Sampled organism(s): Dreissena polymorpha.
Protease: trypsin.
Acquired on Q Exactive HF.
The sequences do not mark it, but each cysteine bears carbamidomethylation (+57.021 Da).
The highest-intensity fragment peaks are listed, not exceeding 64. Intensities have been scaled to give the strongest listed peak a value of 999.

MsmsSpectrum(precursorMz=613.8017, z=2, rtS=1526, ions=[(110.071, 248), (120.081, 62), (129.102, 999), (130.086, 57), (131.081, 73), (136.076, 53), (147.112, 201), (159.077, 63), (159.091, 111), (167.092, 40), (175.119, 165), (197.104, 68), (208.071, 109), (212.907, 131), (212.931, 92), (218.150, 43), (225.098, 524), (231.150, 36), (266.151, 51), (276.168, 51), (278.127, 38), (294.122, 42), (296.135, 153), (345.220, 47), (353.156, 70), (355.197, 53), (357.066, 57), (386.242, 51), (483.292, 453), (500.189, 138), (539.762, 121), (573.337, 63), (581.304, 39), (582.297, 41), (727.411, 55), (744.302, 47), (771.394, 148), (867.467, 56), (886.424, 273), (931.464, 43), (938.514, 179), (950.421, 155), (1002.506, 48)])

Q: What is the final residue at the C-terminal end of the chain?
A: Lysine, written K.

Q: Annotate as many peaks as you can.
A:
  147.112 y1 +K
  218.150 y2 +A
  386.242 y4 +PA
  483.292 y5 +P
  727.411 y7 +PF
  931.464 y9 +GM(+15.99)
  1002.506 y10 +A
  225.098 b2 +SH
  296.135 b3 +A
  353.156 b4 +G
  500.189 b5 +M(+15.99)
  129.102 y1-H2O
  130.086 y1-NH3
  867.467 y9-CH4SO
  938.514 y10-CH4SO
  278.127 b3-H2O
  197.104 a2
  266.151 int(PPA)
  581.304 int(PFPPAA)
  110.071 H immonium
  120.081 F immonium

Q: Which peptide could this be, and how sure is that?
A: SHAGM(+15.99)PFPPAAK, 0.99

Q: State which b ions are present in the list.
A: b2, b3, b4 and b5.

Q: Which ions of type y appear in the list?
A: y1, y2, y4, y5, y7, y9 and y10.

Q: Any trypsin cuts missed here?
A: Count: 0.

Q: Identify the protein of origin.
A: Arginine kinase (DPMN_045310, A0A9D4I1A3), residues 183 to 194.